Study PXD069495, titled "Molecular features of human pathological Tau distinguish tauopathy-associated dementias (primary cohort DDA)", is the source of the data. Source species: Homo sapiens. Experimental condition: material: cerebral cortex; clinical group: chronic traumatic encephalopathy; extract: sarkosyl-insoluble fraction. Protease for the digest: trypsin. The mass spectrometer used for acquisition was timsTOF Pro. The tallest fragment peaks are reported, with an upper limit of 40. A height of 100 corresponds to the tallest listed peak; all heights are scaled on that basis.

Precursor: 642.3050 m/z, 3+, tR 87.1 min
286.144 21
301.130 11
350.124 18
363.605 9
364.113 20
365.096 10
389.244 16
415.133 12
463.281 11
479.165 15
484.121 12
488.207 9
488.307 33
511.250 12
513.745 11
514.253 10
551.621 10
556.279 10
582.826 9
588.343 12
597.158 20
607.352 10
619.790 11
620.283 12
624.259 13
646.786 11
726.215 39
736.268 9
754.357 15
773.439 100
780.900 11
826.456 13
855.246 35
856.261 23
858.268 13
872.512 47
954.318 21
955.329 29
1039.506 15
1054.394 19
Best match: MQVNAEEVVVGDLVEIK with an iron(III) ion in place of three protons (+52.911 Da) (unlocalised)
Confidence: tentative, 40%
Precursor neutral mass: 1923.893 Da
Fragment ions:
m/z 773.439: y7
m/z 872.512: y8
m/z 726.215: b6
m/z 855.246: b7
m/z 488.307: y4
m/z 954.318: b8
m/z 389.244: y3